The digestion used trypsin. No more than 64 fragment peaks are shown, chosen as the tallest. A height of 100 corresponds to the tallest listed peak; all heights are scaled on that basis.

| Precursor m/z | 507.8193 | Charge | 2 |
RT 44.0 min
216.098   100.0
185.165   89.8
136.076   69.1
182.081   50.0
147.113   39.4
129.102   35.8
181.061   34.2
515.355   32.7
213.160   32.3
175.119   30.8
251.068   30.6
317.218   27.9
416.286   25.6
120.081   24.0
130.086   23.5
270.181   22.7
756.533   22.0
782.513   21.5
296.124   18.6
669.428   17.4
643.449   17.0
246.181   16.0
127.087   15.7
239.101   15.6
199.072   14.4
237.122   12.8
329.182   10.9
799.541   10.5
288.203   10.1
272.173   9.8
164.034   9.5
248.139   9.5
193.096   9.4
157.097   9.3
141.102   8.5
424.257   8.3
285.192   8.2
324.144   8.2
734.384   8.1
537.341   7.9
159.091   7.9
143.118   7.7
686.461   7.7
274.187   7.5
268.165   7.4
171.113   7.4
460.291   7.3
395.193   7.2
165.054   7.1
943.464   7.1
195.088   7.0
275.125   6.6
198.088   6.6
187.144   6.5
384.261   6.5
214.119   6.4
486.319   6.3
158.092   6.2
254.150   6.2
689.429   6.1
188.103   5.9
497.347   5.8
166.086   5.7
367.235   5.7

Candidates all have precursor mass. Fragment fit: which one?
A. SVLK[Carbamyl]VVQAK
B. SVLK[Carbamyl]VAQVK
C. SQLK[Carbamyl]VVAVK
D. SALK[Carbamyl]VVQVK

C (SQLK[Carbamyl]VVAVK). Match counts for b and y ions: 2 for A, 2 for B, 9 for C and 2 for D.

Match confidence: very likely
Peak assignments:
216.098: b2
147.113: y1
129.102: y1-H2O
515.355: y5
317.218: y3
416.286: y4
130.086: y1-NH3
270.181: internal VVA
782.513: y7-NH3
669.428: y6-NH3
246.181: y2
199.072: b2-NH3
329.182: b3
799.541: y7
686.461: y6
198.088: b2-H2O
384.261: internal LK[Carbamyl]V
188.103: a2